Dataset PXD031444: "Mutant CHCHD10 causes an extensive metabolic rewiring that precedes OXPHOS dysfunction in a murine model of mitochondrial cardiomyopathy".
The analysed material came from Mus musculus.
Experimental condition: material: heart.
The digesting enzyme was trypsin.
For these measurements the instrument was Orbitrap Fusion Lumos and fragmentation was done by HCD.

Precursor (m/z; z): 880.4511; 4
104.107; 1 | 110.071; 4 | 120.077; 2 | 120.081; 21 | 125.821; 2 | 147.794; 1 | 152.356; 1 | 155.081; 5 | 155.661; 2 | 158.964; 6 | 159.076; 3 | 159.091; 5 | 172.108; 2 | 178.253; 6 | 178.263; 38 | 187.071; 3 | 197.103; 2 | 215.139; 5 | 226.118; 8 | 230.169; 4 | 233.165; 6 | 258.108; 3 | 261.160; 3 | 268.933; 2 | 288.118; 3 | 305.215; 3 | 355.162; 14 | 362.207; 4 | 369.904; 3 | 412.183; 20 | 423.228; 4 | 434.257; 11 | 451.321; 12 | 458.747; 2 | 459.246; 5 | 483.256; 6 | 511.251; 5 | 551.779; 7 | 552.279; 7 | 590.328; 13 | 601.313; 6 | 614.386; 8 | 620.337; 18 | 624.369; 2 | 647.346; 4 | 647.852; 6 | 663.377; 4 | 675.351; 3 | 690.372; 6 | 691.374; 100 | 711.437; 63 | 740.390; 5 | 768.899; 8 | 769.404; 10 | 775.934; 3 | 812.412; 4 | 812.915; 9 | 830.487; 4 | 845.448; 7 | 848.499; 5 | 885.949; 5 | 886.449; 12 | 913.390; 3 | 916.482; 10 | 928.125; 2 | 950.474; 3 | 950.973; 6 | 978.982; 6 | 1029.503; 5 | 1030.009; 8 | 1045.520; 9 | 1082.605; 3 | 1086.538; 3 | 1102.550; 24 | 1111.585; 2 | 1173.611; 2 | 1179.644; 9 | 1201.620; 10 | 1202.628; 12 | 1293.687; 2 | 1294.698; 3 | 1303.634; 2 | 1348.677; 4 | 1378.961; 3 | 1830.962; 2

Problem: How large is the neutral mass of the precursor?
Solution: The calculation (m/z − 1.00728) × 4 returns 3517.775 Da.

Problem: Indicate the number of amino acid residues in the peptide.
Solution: The peptide has 26 residues.

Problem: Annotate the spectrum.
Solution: 110.071 immonium H | 120.081 immonium F | 155.081 int(PG) | 159.076 int(TG) | 159.091 immonium W | 187.071 int(EG) | 215.139 int(LT) | 226.118 int(APG) | 233.165 int(FL-CO) | 258.108 int(GAE) | 261.160 int(FL) | 288.118 int(TGE) | 305.215 tag ion | 355.162 int(PGAE) | 362.207 int(FLT) | 412.183 int(PGAEG) | 434.257 b_1 | 451.321 y_1 | 511.251 int(PGAEGV) | 590.328 y_7^2+ | 614.386 y_2 | 620.337 b_2 | 647.346 y_8^2+ | 663.377 a_3 | 691.374 b_3 | 711.437 y_3 | 740.390 y_9^2+ | 768.899 y_10^2+ | 769.404 y_10^2+ 13C | 812.412 y_11^2+ | 830.487 y_4-H2O | 845.448 b_5 | 848.499 y_4 | 885.949 y_12^2+ | 916.482 b_6 | 950.474 y_13^2+ | 950.973 y_13^2+ 13C | 978.982 y_14^2+ | 1029.503 y_15^2+ | 1030.009 y_15^2+ 13C | 1045.520 b_7 | 1082.605 y_6 | 1102.550 b_8 | 1179.644 y_7 | 1201.620 b_9 | 1202.628 b_9 13C | 1293.687 y_8 | 1294.698 y_8 13C | 1348.677 b_10

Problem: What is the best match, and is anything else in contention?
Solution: [+304.2071]-EWAPGAEGVFLTGEFSGWNPFSHPYK[+304.2071]
Confidence: confident, 99%

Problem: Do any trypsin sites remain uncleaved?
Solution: No, none.

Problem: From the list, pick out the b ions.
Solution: b1, b2, b3, b5, b6, b7, b8, b9 and b10.

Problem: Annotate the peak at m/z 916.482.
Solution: What appears at m/z 916.482 is b_6, namely the first 6 residues (EWAPGA), charge 1+.

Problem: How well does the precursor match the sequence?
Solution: The m/z should be 880.4471 in theory, so the error is +4.6 ppm.